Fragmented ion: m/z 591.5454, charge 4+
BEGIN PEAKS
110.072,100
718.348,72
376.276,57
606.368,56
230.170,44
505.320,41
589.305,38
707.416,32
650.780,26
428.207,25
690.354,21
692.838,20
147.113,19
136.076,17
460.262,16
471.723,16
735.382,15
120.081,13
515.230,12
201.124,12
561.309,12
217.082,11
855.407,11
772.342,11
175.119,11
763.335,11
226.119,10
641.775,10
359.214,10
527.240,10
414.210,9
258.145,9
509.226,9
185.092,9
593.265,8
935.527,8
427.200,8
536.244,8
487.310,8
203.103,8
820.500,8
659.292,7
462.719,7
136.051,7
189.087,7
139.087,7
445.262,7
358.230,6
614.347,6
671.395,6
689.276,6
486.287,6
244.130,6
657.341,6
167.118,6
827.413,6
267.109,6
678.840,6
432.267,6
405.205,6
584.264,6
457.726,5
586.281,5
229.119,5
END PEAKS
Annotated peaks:
376.276 y1
505.320 y2
606.368 y3
707.416 y4
820.500 y5
935.527 y6
772.342 b11++
515.230 b11+++
487.310 y2-H2O
763.335 b11-H2O++
203.103 a2
110.072 immonium H
230.170 intact tag
Ranking:
1) ETEEHSENDK[TMT6plex]DLTTEK[TMT6plex] (90%)
Formula: C92[13C]8H161N23[15N]2O40
Error: -0.7 ppm
Bond coverage: 6 of 15
Protein: A-kinase anchor protein 200 (Akap200, Q9VLL3)
Species: Drosophila melanogaster
Observed mass: 2362.152 Da

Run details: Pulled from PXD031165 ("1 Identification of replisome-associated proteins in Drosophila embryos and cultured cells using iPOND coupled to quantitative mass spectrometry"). organism=Drosophila melanogaster. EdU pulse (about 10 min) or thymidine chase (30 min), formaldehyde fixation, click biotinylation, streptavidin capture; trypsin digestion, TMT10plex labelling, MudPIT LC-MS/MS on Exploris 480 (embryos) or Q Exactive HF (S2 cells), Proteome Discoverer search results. Sample conditions: extract: iPOND streptavidin pull-down of EdU-labelled nascent chromatin; multiplexed conditions: EdU pulse and thymidine chase replicates. Enzyme used for proteolysis: trypsin. Fragmentation = HCD.